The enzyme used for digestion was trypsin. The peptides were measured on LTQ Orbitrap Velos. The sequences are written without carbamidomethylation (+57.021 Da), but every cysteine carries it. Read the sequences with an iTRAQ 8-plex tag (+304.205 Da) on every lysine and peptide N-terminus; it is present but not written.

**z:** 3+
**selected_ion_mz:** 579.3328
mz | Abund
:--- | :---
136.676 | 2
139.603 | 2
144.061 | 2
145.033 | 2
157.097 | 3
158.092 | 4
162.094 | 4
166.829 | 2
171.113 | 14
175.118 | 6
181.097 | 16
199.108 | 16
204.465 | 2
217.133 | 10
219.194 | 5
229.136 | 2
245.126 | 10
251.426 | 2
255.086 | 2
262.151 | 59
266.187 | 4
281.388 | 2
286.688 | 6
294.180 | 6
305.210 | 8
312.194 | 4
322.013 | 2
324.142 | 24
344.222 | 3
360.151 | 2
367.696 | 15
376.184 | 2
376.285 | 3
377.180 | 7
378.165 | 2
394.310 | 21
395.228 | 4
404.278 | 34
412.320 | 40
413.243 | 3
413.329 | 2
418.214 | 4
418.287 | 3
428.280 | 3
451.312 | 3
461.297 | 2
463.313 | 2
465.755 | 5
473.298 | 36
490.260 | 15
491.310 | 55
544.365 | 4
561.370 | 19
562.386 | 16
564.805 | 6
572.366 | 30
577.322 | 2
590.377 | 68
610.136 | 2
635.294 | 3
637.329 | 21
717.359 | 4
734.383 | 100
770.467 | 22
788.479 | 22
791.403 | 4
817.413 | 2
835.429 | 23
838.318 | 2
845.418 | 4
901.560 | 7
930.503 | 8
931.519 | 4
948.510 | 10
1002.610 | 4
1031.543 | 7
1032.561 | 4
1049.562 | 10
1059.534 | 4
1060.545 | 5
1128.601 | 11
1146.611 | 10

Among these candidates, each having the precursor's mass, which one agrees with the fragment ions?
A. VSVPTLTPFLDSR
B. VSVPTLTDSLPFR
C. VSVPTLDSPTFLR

Choose A, VSVPTLTPFLDSR. Matches (b and y ions) = 18 for A, 14 for B and 11 for C.

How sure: almost certain, 99%
Fragment ions:
* 734.383 = y6+
* 590.377 = b3+
* 262.151 = y2+
* 491.310 = b2+
* 473.298 = b2-H2O+
* 404.278 = b1+
* 572.366 = b3-H2O+
* 835.429 = y7+
* 788.479 = b5+
* 770.467 = b5-H2O+
* 637.329 = y5+
* 562.386 = a3+
* 199.108 = int(PT)
* 181.097 = int(PT-H2O)
* 490.260 = y4+
* 367.696 = y6++
* 171.113 = int(PT-CO)
* 1128.601 = y10-H2O+
* 1146.611 = y10+
* 948.510 = y8+
* 245.126 = y2-NH3+
* 1049.562 = y9+
* 930.503 = y8-H2O+
* 305.210 = intact tag
* 1031.543 = y9-H2O+
* 901.560 = b6+
* 377.180 = y3+
* 564.805 = y10-H2O++
* 175.118 = y1+
* 465.755 = y8-H2O++
* 717.359 = y6-NH3+
* 1002.610 = b7+
* 158.092 = y1-NH3+
* 418.214 = y7++
* 376.285 = a1+
* 817.413 = y7-H2O+
* 360.151 = y3-NH3+
* 463.313 = a2+
* 376.184 = int(FLD)